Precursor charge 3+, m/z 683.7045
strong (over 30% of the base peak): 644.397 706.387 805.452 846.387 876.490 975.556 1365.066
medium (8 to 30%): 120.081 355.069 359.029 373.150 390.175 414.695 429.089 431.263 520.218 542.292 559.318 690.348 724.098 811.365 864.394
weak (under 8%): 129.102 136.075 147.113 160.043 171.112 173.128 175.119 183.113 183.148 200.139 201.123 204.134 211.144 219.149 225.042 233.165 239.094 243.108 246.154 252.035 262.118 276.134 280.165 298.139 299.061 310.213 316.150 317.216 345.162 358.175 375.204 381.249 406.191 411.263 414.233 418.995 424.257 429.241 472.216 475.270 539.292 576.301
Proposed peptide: VTDLFNSSPIVAVFQNIGK - 99%
Mods: none
Molecular formula: C94H149N23O28
Calculated mass: 2048.0942 Da
Explained intensity: 69%
Identified fragments: y1 (147.113), y2 (204.134), y3 (317.216), y4 (431.263), y5 (559.318), y5^2+ (280.165), y6 (706.387), y7 (805.452), y8 (876.490), y9 (975.556), b2 (201.123), b3 (316.150), b4 (429.241), b5 (576.301), b6 (690.348), b8 (864.394), y1-18 (129.102), y4-17 (414.233), y5-17 (542.292), b2-18 (183.113), b3-18 (298.139), b8-18 (846.387), a2 (173.128), int VA (171.112), int PI-28 (183.148), int PI (211.144), int QN (243.108), int FN (262.118), int FQ (276.134), int PIV (310.213), int LFN (375.204), int PIVA (381.249), int FQN (390.175), Imm-F (120.081)

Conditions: Sample origin: Polytomella sp. SAG 198.80. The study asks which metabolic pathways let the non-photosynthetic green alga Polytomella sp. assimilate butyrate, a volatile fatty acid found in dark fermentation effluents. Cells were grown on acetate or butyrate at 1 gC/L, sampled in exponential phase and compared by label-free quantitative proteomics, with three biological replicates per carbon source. Enzymatic digestion was performed using trypsin. Note that the instrument was Q Exactive HF.